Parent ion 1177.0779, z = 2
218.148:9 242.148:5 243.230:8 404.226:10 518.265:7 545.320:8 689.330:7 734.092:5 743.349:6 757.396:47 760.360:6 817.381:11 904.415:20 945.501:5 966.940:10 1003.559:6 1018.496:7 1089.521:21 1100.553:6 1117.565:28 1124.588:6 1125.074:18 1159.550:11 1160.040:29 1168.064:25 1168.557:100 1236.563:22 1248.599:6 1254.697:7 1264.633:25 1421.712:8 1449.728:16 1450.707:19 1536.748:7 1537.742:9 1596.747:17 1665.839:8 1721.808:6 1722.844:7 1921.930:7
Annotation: 218.148 y2 | 404.226 y3 | 518.265 y4 | 689.330 y6 | 760.360 y7 | 817.381 y8 | 904.415 y9 | 1089.521 y11 | 1236.563 y12 | 1596.747 y15 | 242.148 b2 | 545.320 b4 | 757.396 b6 | 1018.496 b8 | 1117.565 b9 | 1264.633 b10 | 1449.728 b12 | 1536.748 b13 | 1721.808 b16 | 743.349 y7-NH3 | 1100.553 b9-NH3 | 966.940 b18-NH3++ | 1421.712 a12 | 1168.064 prec-H2O++ | 1168.557 prec-NH3++ | 1537.742 b13 isotope
Candidate sequences: {"QIFRPDNFVFGQSGAGNNWAK": "high"}
Mods: none
Formula: C107H153N31O30
Calculated monoisotopic mass: 2352.1400 Da
Precursor mass error: +0.5 ppm

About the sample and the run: Source organism: Homo sapiens. Recorded for this sample: strain: HCA2-hTert; material: primary fibroblasts; genotype: ATG7 knockout; treatment: heavy SILAC labeling (13C6 Arg, 13C6 Lys); time: 6 days of labeling; medium: SILAC MEM with 15% dialyzed FBS; setting: confluent quiescent culture. Fragment ions were generated by HCD.